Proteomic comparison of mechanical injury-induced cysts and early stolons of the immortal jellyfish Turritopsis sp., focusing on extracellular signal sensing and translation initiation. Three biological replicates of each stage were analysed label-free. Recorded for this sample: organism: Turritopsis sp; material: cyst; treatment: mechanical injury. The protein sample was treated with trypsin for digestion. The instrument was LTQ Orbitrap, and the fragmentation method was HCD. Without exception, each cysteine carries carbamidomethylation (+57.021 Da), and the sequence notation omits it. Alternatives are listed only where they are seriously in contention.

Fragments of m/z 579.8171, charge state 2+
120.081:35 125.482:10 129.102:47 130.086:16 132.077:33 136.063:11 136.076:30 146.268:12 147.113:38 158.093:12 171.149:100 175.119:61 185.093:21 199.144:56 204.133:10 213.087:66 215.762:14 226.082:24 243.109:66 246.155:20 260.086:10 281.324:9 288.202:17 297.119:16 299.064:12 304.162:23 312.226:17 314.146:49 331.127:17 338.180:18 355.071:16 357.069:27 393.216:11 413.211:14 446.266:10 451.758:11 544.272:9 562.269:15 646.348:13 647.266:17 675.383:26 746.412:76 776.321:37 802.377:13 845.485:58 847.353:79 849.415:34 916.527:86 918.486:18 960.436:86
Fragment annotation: 175.119 y1, 675.383 y6, 746.412 y7, 845.485 y8, 916.527 y9, 243.109 b2, 314.146 b3, 413.211 b4, 158.093 y1-NH3, 226.082 b2-NH3, 297.119 b3-NH3
Candidate peptides:
#1 NQAVASTAIQR: confident
Modified residues: none | Calculated mass: 1157.6153 Da | Precursor error: +3.8 ppm | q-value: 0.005 | Measured neutral mass: 1157.620 Da | Order not shown by the fragments: N1-Q2, S6-Q10